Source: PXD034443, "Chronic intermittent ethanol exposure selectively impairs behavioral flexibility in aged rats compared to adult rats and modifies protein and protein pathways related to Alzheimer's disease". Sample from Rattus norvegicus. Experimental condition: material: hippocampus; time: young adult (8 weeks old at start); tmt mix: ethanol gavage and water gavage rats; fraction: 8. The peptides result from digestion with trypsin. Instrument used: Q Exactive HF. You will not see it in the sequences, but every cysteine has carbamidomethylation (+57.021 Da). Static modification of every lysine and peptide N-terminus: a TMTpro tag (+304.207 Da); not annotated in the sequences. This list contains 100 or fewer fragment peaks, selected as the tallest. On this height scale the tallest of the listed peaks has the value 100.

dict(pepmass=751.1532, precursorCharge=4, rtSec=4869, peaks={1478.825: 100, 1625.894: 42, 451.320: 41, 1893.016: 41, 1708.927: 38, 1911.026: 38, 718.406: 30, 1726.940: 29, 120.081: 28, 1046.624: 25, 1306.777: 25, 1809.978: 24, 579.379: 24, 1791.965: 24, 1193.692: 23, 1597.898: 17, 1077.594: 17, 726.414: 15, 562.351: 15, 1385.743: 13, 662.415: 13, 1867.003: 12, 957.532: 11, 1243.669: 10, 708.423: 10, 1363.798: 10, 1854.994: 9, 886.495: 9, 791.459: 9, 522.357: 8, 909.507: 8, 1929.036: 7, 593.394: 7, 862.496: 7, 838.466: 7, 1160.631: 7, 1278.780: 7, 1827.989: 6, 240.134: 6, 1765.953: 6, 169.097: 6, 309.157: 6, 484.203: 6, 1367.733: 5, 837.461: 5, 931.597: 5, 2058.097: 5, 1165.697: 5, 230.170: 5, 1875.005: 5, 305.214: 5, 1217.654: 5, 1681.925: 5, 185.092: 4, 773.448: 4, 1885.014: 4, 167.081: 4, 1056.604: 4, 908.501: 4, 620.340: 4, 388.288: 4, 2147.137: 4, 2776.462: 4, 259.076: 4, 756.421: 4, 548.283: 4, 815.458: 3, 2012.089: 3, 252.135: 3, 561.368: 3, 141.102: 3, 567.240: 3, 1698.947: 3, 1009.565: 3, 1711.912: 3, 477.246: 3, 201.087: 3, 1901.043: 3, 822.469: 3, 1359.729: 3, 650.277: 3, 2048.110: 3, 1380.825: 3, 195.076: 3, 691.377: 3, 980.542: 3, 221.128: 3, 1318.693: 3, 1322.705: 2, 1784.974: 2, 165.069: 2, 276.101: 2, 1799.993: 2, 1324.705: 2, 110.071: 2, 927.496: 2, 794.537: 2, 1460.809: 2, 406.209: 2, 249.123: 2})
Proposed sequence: GKHDFIGDFTTTFAEM(+15.99)QK, confident
Modifications: oxidation on M16
Formula: C117[13C]21H212N26[15N]6O39S
Explained intensity: 61%
Measured neutral mass: 3000.584 Da
Stretches of unproven order: G1-K2, F13-A14
Annotated peaks:
mz,ion
451.320,y1+
579.379,y2+
726.414,y3+
794.537,b2+
931.597,b3+
1046.624,b4+
1193.692,b5+
1306.777,b6+
1363.798,b7+
1478.825,b8+
1625.894,b9+
1726.940,b10+
1827.989,b11+
1929.036,b12+
2147.137,b14+
561.368,y2-H2O+
562.351,y2-NH3+
662.415,y3-CH4SO+
791.459,y4-CH4SO+
862.496,y5-CH4SO+
1009.565,y6-CH4SO+
1460.809,b8-H2O+
1708.927,b10-H2O+
1809.978,b11-H2O+
1911.026,b12-H2O+
2058.097,b13-H2O+
1165.697,a5+
1278.780,a6+
1597.898,a9+
1698.947,a10+
1799.993,a11+
1901.043,a12+
201.087,int AE
221.128,int FT-CO
249.123,int FT
276.101,int M(+15.99)Q
110.071,imm(H)
120.081,imm(F)
305.214,cleaved tag